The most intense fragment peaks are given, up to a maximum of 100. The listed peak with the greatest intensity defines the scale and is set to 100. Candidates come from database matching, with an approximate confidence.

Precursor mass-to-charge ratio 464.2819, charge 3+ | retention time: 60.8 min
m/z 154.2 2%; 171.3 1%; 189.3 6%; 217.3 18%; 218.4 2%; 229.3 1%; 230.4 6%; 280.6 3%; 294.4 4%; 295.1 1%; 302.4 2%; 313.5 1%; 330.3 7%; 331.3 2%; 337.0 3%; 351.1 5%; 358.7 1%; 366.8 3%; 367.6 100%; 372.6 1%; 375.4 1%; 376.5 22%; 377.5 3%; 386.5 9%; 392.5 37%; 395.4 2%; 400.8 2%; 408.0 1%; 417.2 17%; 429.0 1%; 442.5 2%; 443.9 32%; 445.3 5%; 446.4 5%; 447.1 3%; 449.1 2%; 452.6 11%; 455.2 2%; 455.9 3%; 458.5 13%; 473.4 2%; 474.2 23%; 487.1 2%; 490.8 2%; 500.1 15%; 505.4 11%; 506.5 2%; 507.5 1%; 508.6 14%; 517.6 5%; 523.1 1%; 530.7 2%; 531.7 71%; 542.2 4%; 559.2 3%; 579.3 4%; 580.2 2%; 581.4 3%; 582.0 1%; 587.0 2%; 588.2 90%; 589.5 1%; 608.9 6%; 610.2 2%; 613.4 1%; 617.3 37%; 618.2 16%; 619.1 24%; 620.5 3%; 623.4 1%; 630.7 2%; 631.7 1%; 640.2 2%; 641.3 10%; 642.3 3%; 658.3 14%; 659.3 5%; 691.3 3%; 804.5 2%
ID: (tmt)-QTSLLNEK(tmt)
How sure: 0.90
Modifications: a TMT 6/10/11-plex tag on the N-terminus and a TMT 6/10/11-plex tag on K8 | Chemical formula: C55[13C]8H109N13[15N]2O19 | Matched intensity: 12% | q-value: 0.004 | Protein's organism: Mus musculus | Stretches of unproven order: T2-L4, L5-N6
Matched peaks: 366.8 y4^2, 376.5 y1, 377.5 y1 isotope, 443.9 b6^2, 505.4 y2, 506.5 y2 isotope, 508.6 b7^2 or y7-18^2, 517.6 y7^2

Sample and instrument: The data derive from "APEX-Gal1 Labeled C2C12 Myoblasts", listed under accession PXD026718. The sample is from Mus musculus. Recorded for this sample: strain: C2C12; material: myoblast cells; treatment: APEX-galectin-1 proximity labeling; extract: streptavidin enrichment of biotinylated proteins. Protease: trypsin. Spectra from Orbitrap Fusion, fragmentation method CID. Fragments were measured at unit resolution, so match them within 0.5 m/z.